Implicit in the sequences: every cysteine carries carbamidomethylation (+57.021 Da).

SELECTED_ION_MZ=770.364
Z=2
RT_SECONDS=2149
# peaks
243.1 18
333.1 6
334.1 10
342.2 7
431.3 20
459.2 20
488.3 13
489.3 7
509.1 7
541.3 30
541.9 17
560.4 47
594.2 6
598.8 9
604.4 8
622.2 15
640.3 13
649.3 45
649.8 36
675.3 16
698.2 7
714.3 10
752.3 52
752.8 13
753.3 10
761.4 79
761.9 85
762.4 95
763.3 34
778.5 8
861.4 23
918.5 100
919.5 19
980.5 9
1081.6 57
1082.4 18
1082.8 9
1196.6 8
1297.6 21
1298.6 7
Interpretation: LETDYGVSDEQKR [99%]
PTMs: none; Theoretical neutral mass: 1538.7213 Da; Cleavages seen: 9 of 12; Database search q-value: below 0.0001; Source protein: SAM domain-containing protein (AB1Y20_010436, A0AB34IPP8); Residues: 100-112; Protein's organism: Prymnesium parvum
Marked peaks:
m/z 243.1: b2
m/z 431.3: y3
m/z 459.2: b4
m/z 541.3: y9^2
m/z 560.4: y4
m/z 594.2: a5
m/z 598.8: y10^2
m/z 604.4: b5-H2O
m/z 622.2: b5
m/z 640.3: y11-H2O^2
m/z 649.3: y11^2
m/z 675.3: y5
m/z 761.4: precursor-H2O^2
m/z 762.4: y6
m/z 763.3: y6 M+1
m/z 778.5: b7
m/z 861.4: y7
m/z 918.5: y8
m/z 919.5: y8 M+1
m/z 980.5: b9
m/z 1081.6: y9
m/z 1082.4: y9 M+1
m/z 1196.6: y10
m/z 1297.6: y11
m/z 1298.6: y11 M+1

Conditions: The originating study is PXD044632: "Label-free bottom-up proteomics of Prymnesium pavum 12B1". Biological source: Prymnesium parvum. Experimental condition: strain: 12B1; material: lyophilized cell pellet; extract: tryptic peptides (urea/SDS lysate). The sample was digested using trypsin. The measurements used Orbitrap Fusion as the mass spectrometer and CID for fragmentation. Low-resolution MS/MS; allow 0.5 m/z on fragment masses.